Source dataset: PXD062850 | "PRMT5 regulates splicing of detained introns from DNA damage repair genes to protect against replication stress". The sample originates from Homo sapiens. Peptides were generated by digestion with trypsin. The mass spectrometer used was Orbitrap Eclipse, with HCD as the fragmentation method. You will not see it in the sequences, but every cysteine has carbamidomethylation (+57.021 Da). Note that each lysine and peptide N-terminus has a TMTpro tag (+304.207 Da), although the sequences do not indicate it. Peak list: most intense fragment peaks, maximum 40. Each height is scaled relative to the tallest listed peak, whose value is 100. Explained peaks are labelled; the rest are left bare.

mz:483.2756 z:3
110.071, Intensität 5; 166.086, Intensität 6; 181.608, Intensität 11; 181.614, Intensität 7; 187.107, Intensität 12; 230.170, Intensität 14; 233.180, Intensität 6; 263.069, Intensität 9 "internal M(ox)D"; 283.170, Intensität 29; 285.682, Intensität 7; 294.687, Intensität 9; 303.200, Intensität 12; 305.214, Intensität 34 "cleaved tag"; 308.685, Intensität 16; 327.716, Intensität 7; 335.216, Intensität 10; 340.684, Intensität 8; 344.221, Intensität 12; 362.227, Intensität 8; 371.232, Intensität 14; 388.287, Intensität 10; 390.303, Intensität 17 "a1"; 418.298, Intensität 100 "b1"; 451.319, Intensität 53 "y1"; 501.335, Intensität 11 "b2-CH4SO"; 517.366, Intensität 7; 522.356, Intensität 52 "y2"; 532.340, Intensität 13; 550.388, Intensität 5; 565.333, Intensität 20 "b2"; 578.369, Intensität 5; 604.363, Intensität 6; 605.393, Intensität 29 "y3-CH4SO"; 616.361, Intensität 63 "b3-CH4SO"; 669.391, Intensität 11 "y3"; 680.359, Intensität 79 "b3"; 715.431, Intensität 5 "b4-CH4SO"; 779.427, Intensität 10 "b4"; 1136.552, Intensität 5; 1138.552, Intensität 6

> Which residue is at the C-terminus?
Lysine, K.

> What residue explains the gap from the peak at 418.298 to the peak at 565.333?
Here the gap is 147.035, a match for methionine (M) with oxidation with its residue mass of 147.035.

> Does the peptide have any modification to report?
Yes. On the peptide: oxidation on M2 and oxidation on M5.

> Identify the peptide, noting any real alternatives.
- LM(ox)DVM(ox)AK	0.99

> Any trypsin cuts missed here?
No site was missed.

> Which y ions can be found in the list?
y1, y2 and y3.